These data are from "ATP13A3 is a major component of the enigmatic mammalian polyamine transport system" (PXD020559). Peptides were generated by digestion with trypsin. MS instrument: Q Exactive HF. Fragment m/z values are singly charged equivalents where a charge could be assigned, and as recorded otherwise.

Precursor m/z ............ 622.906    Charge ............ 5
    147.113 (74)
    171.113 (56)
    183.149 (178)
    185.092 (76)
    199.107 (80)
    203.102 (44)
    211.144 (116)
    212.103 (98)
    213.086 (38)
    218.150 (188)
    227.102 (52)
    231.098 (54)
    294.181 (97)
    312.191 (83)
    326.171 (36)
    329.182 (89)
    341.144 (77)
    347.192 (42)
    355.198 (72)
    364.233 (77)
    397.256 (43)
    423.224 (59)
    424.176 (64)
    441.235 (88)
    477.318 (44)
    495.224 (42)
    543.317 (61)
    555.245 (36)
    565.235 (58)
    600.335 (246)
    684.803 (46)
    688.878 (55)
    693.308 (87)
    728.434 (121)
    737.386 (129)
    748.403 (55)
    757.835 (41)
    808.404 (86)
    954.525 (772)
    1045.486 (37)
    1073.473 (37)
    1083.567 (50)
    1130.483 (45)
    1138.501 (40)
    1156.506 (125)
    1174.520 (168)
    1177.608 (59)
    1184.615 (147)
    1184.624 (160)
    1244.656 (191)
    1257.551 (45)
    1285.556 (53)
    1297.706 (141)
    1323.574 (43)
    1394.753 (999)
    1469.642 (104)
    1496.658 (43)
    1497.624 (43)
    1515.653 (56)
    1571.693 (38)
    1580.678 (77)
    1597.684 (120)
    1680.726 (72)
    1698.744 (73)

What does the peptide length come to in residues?
Peptide length = 29 residues.

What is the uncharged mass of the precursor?
3109.494 Da, from (m/z − 1.00728) × 5.

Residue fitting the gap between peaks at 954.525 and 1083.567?
Measured gap 129.042 versus residue mass 129.043: a match to glutamate (E).

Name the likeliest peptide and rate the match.
TPNHDGGKHTEPNETTPLTEPEKGPVEAK - high

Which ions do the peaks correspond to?
  1394.753 y13
  954.525 y9
  600.335 y6
  218.150 y2
  183.149 PL-CO internal
  1174.520 b11
  1184.615 y11
  1297.706 y12
  1156.506 b11-H2O
  728.434 y7
  1597.684 b15-H2O
  211.144 PL internal
  212.103 PN internal
  294.181 TPL-H2O internal
  329.182 y3-H2O
  441.235 PLTE internal
  693.308 b13 2+
  312.191 TPL internal
  199.107 b2
  341.144 EPN internal
  185.092 TT-H2O internal
  147.113 y1
  1698.744 b16-H2O
  355.198 PEK internal
  543.317 y5
  565.235 b5
  171.113 a2
  748.403 y14 2+
  688.878 y13-H2O 2+
  231.098 TE internal
  227.102 EP internal
  1083.567 y10
  684.803 b13-NH3 2+
  203.102 TT internal
  1496.658 b14-H2O
  1497.624 b14-NH3
  347.192 y3
  757.835 b14 2+
  213.086 TE-H2O internal
  1045.486 b10
  326.171 PVE internal

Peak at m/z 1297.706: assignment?
m/z 1297.706 is due to y12, that is, the last 12 residues (LTEPEKGPVEAK), charge 1+.

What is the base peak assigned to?
Identity of m/z 1394.753: y13 - the last 13 residues (PLTEPEKGPVEAK), charge 1+.

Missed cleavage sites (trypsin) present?
2, on the C-terminal side of K8 and K23.

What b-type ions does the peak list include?
b2, b5, b10, b11, b13 and b14.